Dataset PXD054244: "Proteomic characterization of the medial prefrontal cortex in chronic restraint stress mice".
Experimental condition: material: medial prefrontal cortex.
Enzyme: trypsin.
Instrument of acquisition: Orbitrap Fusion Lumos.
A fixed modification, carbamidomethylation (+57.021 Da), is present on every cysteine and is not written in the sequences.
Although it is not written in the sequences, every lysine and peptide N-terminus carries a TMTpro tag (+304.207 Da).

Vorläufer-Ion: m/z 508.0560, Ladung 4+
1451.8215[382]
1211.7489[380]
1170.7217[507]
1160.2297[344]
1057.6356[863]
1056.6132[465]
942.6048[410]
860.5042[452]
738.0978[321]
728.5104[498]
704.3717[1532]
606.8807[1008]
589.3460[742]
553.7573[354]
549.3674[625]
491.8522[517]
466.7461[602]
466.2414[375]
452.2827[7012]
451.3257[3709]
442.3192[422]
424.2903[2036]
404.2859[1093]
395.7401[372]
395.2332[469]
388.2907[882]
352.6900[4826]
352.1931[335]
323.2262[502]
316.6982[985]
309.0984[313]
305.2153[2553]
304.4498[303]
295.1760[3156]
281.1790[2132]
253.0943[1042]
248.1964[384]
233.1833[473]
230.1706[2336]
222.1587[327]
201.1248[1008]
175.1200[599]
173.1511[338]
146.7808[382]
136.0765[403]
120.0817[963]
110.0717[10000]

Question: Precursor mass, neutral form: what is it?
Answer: 2028.195 Da; that is (m/z − 1.00728) times 4.

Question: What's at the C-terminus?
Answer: Residue: lysine (K).

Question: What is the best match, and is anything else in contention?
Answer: FHDIDDVKK
Assignment confidence: high, 99%

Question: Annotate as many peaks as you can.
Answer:
110.0717	immonium H
452.2827	b(1)
352.6900	b(3)^2
451.3257	y(1)
295.1760	b(2)^2
305.2153	tag ion
424.2903	a(1)
704.3717	b(3)
253.0943	int. HD
606.8807	y(5)^2
120.0817	immonium F
589.3460	b(2)
549.3674	y(4)^2
466.7461	b(5)^2
491.8522	y(3)^2
442.3192	y(2)^2

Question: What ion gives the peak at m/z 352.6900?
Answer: The m/z 352.6900 peak is b(3)^2, meaning the first 3 residues (FHD), charge 2+.

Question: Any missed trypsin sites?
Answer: The enzyme failed to cut after K8, giving a count of 1.

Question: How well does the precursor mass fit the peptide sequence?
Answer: The m/z should be 508.0529 in theory, so the error is +6.1 ppm.